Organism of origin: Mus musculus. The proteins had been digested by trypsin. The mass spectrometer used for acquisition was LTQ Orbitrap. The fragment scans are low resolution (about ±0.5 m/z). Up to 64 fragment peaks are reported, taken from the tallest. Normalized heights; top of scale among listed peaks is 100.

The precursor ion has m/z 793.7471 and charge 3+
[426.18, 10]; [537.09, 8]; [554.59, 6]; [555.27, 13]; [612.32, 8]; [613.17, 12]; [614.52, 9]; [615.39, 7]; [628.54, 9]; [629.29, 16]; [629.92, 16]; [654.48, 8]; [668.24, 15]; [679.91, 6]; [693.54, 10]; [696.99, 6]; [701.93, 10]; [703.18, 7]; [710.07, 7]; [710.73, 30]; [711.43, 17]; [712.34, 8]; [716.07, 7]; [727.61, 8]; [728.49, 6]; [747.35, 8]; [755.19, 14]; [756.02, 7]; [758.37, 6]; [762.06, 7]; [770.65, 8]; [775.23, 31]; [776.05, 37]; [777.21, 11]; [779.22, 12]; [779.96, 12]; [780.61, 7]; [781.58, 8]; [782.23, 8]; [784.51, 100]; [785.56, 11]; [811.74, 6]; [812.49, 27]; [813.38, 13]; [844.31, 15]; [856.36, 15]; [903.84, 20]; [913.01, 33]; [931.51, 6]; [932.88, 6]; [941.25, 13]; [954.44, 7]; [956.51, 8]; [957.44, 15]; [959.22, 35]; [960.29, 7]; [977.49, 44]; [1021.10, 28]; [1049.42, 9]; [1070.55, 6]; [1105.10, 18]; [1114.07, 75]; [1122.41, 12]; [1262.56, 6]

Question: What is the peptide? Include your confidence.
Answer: GPLLHISPAEELYFGSIESGEK[Label:13C(6)] [firm, 99%]

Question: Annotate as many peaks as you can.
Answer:
* 426.18 = y4
* 537.09 = y5-18
* 555.27 = y5
* 629.29 = b12^2
* 668.24 = y6
* 701.93 = b13-18^2
* 710.73 = b13^2
* 747.35 = y13^2
* 755.19 = y7
* 756.02 = y7 isotope
* 775.23 = b14-18^2 or y21^3
* 784.51 = b14^2
* 812.49 = y8
* 813.38 = y8 isotope
* 856.36 = b16^2
* 903.84 = b17-18^2
* 913.01 = b17^2
* 931.51 = y17^2
* 959.22 = y9
* 960.29 = y9 isotope
* 977.49 = b18^2
* 1021.10 = b19^2
* 1049.42 = b20^2
* 1105.10 = b21-18^2
* 1114.07 = b21^2
* 1122.41 = y10

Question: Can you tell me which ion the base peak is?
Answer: m/z 784.51 = b14^2; the first 14 residues (GPLLHISPAEELYF), charge 2+.

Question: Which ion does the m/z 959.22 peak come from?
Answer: That peak, m/z 959.22, is y9: the last 9 residues (FGSIESGEK), charge 1+.

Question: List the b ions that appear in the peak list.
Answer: b12, b13, b14, b16, b17, b18, b19, b20 and b21.